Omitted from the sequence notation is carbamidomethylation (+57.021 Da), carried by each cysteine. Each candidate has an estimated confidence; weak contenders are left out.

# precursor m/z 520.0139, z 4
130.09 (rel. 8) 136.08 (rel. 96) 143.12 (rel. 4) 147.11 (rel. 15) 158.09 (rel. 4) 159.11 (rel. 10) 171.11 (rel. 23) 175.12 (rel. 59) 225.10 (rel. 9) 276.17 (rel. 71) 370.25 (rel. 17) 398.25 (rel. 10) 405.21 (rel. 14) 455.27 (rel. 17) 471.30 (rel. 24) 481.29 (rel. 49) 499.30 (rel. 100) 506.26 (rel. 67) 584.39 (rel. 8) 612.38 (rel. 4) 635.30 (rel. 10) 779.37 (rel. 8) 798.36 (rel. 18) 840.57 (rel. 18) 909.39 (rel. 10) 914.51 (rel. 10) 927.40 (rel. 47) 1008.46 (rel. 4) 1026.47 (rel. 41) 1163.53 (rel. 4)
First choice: ARGITINTSHVEYETETR
Assignment confidence: very high
Also possible: n/a
Mods: none
Chemical formula: C87H141N27O32
Precursor error: +1.4 ppm
Share of listed intensity explained: 90%
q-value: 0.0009
Ion assignments: 175.12 is y1, 276.17 is y2, 405.21 is y3, 506.26 is y4, 635.30 is y5, 798.36 is y6, 927.40 is y7, 1026.47 is y8, 1163.53 is y9, 398.25 is b4, 499.30 is b5, 612.38 is b6, 914.51 is b9, 158.09 is y1-NH3, 909.39 is y7-H2O, 1008.46 is y8-H2O, 481.29 is b5-H2O, 370.25 is a4, 471.30 is a5, 584.39 is a6, 143.12 is int GI-CO, 171.11 is int GI, 225.10 is int SH, 136.08 is imm. Y

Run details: Protein cleavage by trypsin. The experiment used Q Exactive as its mass spectrometer.